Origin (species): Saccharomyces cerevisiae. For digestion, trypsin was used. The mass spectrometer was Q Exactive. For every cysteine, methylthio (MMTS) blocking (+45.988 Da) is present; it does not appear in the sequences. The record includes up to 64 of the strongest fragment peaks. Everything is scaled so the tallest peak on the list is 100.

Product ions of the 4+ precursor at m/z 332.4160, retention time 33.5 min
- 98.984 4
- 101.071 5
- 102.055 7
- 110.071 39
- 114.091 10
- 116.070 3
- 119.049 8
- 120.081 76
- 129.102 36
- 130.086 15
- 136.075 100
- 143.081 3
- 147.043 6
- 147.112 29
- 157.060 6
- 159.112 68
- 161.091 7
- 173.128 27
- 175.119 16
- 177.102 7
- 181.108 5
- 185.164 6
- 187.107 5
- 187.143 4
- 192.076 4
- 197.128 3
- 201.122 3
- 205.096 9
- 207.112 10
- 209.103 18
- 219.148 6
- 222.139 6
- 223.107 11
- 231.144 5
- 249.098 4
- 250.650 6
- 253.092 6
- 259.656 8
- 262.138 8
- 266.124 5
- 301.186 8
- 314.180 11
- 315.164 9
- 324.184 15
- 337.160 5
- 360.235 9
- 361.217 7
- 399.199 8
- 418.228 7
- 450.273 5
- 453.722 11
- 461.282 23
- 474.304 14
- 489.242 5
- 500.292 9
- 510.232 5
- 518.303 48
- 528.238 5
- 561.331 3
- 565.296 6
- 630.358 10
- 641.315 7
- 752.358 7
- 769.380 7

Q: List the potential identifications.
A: {"SVYAHQIEHDK": "secure"}

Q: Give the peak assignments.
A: 101.071 is immonium Q, 102.055 is immonium E, 110.071 is immonium H, 129.102 is y1-18, 130.086 is y1-17, 136.075 is immonium Y, 147.112 is y1, 159.112 is a2, 187.107 is b2, 262.138 is y2, 337.160 is int. AHQ, 399.199 is y3, 453.722 is y7^2+, 489.242 is y8^2+, 510.232 is y4-18, 528.238 is y4, 641.315 is y5, 752.358 is y6-17, 769.380 is y6

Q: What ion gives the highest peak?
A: Peak m/z 136.075 -> immonium Y: the immonium ion of tyrosine.

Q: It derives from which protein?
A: Phospholipid-transporting ATPase NEO1 (NEO1, P40527), residues 468 to 478.